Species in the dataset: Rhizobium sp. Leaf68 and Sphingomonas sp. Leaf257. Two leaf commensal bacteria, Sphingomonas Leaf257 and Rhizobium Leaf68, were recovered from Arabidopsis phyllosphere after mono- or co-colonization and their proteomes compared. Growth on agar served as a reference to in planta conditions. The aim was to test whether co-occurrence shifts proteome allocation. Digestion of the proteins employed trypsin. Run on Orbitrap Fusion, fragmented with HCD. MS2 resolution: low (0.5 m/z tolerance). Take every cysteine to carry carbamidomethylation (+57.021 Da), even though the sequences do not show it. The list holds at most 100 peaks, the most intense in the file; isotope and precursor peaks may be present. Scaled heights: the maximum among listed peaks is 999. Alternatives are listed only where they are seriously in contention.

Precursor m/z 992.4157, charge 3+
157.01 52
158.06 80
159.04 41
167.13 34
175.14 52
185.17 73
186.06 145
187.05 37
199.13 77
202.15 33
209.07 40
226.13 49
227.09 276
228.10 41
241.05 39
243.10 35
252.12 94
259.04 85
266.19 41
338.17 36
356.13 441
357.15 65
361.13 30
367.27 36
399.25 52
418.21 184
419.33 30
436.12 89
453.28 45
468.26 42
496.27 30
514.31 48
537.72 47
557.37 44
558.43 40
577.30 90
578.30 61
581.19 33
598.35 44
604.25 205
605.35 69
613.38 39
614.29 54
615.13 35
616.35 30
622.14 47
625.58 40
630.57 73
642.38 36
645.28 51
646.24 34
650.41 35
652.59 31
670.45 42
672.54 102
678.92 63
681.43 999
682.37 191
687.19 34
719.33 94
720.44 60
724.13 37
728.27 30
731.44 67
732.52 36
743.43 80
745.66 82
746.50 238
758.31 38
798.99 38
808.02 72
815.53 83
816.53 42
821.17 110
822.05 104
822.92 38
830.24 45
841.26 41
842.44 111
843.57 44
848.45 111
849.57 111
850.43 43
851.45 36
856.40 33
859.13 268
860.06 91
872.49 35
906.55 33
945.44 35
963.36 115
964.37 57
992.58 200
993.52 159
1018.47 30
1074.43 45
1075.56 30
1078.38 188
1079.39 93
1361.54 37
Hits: {"NAGPQFKEEEEPEEPSVDDEDGEGGER": "99%"}
Modifications: none
Molecular formula: C121H179N33O55
Calculated monoisotopic mass: 2974.2224 Da
Matched intensity: 37%
Bonds covered: 16 of 26
Protein: RNA polymerase sigma factor RpoD (rpoD, A0ABU5LNE9)
Protein positions: 216-242
Residues whose order the peaks leave open: N1-A2, P4-Q5, F6-E8, P12-E13, S16-V17, G22-E23, G25-E26
Peaks accounted for:
  175.14 y1
  361.13 y3
  418.21 y4
  604.25 y6
  719.33 y7
  848.45 y8
  963.36 y9
  1078.38 y10
  1361.54 y13
  681.43 y13^2
  745.66 y14^2
  859.13 y16^2
  186.06 b2
  243.10 b3
  468.26 b5
  872.49 b8
  808.02 b14^2
  856.40 b15^2
  226.13 b3-NH3
  419.33 y4 13C
  605.35 y6 13C
  964.37 y9 13C
  1079.39 y10 13C